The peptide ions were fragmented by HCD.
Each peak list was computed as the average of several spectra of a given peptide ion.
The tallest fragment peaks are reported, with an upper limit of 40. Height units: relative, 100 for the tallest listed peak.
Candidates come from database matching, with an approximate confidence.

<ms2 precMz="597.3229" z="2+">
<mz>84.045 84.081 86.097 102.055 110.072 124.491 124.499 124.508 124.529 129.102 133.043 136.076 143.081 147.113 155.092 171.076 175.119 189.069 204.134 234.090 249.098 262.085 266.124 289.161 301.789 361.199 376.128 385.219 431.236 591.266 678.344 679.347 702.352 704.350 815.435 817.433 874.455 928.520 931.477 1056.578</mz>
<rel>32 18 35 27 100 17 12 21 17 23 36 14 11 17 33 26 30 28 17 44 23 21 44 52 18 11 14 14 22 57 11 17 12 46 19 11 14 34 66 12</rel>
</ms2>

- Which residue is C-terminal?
  R = arginine.

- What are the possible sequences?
  #1 HQLIQVADNR 0.99

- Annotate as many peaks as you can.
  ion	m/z
Q-NH3 immonium	84.045
L/I immonium	86.097
H immonium	110.072
y1	175.119
b2-NH3	249.098
b2	266.124
y2	289.161
b3-H2O	361.199
y6	702.352
y7	815.435
y8	928.520
y9	1056.578